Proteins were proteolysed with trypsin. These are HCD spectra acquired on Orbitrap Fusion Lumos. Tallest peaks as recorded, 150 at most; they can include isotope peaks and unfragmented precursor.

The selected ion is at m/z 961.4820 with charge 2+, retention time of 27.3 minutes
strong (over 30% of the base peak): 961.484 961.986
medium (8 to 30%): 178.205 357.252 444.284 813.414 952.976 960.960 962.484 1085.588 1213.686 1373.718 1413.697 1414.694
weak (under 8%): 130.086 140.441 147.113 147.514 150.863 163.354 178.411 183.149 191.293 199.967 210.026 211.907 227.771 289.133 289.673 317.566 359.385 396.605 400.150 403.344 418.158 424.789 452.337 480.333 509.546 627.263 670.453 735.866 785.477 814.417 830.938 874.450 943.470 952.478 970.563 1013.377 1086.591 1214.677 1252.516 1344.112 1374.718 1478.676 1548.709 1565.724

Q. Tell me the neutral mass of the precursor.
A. From (m/z − 1.00728) × 2 we get 1920.949 Da.

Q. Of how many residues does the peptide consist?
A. 18 residues.

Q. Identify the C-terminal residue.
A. Lysine, written K.

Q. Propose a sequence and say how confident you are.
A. SSSSSIC[Carbamidomethyl]KDNADLLSPLK - 99%

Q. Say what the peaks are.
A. 130.09 y(1)-NH3 | 147.11 y(1) | 289.13 internal C[Carbamidomethyl]K | 357.25 y(3) | 418.16 b(5)-H2O | 444.28 y(4) | 670.45 y(6) | 785.48 y(7) | 830.94 y(15)++ | 874.45 y(16)++ | 952.48 prec-H2O++ | 952.98 prec-NH3++ | 961.48 prec++ | 961.99 prec++ M+1 | 962.48 prec++ M+2 | 970.56 y(9) | 1085.59 y(10) | 1086.59 y(10) M+1 | 1213.69 y(11) | 1252.52 b(12) | 1373.72 y(12) | 1374.72 y(12) M+1 | 1478.68 b(14) | 1565.72 b(15)

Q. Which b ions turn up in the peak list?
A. b12, b14 and b15.

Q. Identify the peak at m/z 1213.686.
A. Ion y(11) is the peak at m/z 1213.686: the last 11 residues (KDNADLLSPLK), charge 1+.

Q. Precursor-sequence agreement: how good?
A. Calc. m/z 961.4804, error +1.7 ppm.